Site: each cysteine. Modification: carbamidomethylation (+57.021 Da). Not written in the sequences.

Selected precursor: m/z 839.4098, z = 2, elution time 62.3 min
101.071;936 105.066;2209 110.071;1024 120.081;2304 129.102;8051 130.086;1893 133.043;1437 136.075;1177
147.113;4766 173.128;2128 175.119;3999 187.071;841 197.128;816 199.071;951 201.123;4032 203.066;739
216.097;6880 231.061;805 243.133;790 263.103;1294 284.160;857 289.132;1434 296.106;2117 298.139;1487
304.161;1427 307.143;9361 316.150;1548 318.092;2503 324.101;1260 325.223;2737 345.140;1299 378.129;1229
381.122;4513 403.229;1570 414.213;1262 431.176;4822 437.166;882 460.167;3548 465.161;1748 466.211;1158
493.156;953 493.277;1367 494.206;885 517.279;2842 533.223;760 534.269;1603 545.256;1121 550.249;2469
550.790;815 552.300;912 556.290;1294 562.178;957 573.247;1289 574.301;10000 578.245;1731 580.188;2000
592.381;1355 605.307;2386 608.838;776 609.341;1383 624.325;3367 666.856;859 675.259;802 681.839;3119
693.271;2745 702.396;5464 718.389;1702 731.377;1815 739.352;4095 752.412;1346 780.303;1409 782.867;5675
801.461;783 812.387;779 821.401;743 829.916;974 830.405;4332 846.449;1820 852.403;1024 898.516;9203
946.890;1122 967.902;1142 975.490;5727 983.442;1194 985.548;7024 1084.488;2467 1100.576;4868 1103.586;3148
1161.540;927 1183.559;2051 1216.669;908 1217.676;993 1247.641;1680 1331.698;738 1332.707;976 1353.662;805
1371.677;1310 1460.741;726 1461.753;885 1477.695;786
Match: LSDDFDSPVKGPLCK, very high
PTMs: only the fixed ones
Matched intensity: 61%
Bonds covered: 13 of 14
From protein: Remodeling and spacing factor 1 (RSF1, Q96T23)
Residues: 391-405
Explained peaks: {"120.081": "imm F", "129.102": "y1-H2O", "130.086": "y1-NH3", "133.043": "imm C(cam)", "147.113": "y1", "173.128": "a2", "197.128": "int PV", "201.123": "b2", "203.066": "int SD", "231.061": "int DD", "263.103": "int DF", "284.160": "int SPV", "289.132": "y2-H2O", "298.139": "b3-H2O", "307.143": "y2", "316.150": "b3", "318.092": "int SDD", "325.223": "int PVK", "378.129": "int DDF", "431.176": "b4", "465.161": "int SDDF", "493.156": "int DDFD", "493.277": "y9 2+", "517.279": "y4", "550.249": "a5", "550.790": "y10 2+", "574.301": "y5", "578.245": "b5", "592.381": "int PVKGPL", "624.325": "y11 2+", "675.259": "b6-H2O", "681.839": "y12 2+", "693.271": "b6", "702.396": "y6", "739.352": "y13 2+", "780.303": "b7", "782.867": "y14 2+", "801.461": "y7", "830.405": "precursor-H2O 2+", "898.516": "y8", "985.548": "y9", "1100.576": "y10", "1161.540": "b11", "1247.641": "y11", "1353.662": "b13-H2O", "1371.677": "b13", "1477.695": "y13"}
Probable second peptide in the scan: SQEDLKEQLAMVER (2+, m/z 838.42): y1 175.119, b2 216.097, y2 304.161, b3 345.140, y3 403.229, b4 460.167, y4 534.269, b5 573.247, y5 605.307, y6 718.389, y7 846.449, y8 975.490, y9 1103.586, y10 1216.669, y11 1331.698, y12 1460.741

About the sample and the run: In terms of species, the sample is from Homo sapiens. The protein sample was treated with trypsin for digestion. Peptide fragmentation: HCD.